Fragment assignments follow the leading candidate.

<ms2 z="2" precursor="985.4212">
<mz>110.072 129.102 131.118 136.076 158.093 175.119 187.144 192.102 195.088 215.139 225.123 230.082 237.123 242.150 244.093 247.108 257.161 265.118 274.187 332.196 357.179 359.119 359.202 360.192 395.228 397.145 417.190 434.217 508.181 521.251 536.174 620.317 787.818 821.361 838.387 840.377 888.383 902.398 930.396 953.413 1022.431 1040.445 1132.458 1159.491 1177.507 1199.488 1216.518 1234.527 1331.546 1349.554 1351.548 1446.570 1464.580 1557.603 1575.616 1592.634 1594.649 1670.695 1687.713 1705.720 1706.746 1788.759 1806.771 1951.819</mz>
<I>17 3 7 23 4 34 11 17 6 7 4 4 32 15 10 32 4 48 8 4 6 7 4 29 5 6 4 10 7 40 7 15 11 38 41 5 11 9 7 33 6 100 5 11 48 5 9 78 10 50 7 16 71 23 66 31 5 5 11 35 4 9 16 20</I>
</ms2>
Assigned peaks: imm H (110.072) | imm Y (136.076) | y1-NH3+ (158.093) | y1+ (175.119) | internal TI-CO (187.144) | internal GH (195.088) | internal TI (215.139) | a2+ (237.123) | internal IQ (242.150) | internal QD (244.093) | b2-H2O+ (247.108) | y2-NH3+ (257.161) | b2+ (265.118) | y2+ (274.187) | internal IQD (357.179) | internal QDD (359.119) | b3-H2O+ (360.192) | internal DGHS (397.145) | y3-NH3+ (417.190) | y3+ (434.217) | y4+ (521.251) | y5+ (620.317) | y13-H2O++ (787.818) | y6-NH3+ (821.361) | y6+ (838.387) | a8+ (902.398) | b8+ (930.396) | y7+ (953.413) | y8-H2O+ (1022.431) | y8+ (1040.445) | b10+ (1132.458) | y9-H2O+ (1159.491) | y9+ (1177.507) | y10-H2O+ (1216.518) | y10+ (1234.527) | y11-H2O+ (1331.546) | y11+ (1349.554) | y12-H2O+ (1446.570) | y12+ (1464.580) | y13-NH3+ (1575.616) | y13+ (1592.634) | y14-H2O+ (1687.713) | y14+ (1705.720) | y15-H2O+ (1788.759) | y15+ (1806.771)
Top candidate: YTIQDDGHSDW[+31.9898]VSC[+57.0215]VR
How sure: highly likely, 90%
Chemical formula: C82H120N24O31S | Calculated mass: 1968.8272 Da | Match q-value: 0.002 | Source protein: Small ribosomal subunit protein RACK1 (LOC118272196, A0A2H1WAA4) | Organism: Spodoptera frugiperda | Precursor neutral mass: 1968.828 Da | Order taken from the database: none

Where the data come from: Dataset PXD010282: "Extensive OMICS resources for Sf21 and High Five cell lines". Species listed for the study: Spodoptera frugiperda and Trichoplusia ni. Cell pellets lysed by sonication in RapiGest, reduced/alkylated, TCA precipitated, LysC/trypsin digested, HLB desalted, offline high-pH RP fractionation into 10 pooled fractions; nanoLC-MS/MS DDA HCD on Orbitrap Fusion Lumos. Recorded for this sample: strain: Sf21; material: cells; extract: tryptic peptides, high pH reversed-phase prefractionated; method: MaxQuant Andromeda peak list, HCD FTMS. Protease for the digest: trypsin. Fragment m/z values are singly charged equivalents where a charge could be assigned, and as recorded otherwise.